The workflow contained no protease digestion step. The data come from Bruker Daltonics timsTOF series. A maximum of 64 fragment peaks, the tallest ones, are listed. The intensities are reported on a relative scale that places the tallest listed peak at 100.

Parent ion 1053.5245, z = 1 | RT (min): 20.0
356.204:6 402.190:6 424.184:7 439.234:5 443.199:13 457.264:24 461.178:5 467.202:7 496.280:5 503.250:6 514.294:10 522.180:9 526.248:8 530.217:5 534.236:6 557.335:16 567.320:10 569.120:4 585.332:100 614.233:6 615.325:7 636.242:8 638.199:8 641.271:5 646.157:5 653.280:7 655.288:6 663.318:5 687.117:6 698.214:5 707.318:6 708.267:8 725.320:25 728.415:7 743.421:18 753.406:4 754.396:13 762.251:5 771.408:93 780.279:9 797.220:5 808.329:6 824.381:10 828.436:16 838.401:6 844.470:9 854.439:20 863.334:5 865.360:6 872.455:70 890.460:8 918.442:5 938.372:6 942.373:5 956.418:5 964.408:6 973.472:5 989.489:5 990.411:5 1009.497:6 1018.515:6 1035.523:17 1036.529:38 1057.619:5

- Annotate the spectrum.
  - 725.320: y7+
- 824.381: y8+
- 514.294: b6+
- 585.332: b7+
- 771.408: b8+
- 872.455: b9+
- 496.280: b6-H2O+
- 567.320: b7-H2O+
- 854.439: b9-H2O+
- 557.335: a7+
- 743.421: a8+
- 844.470: a9+
- 1035.523: prec-H2O+

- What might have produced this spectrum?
  KTVAGGAWTY (prob. 99%)

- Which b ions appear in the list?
  b6, b7, b8 and b9.

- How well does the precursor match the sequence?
  Since the calculated m/z is 1053.5364, the error works out to -11.3 ppm.

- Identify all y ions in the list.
  y7 and y8.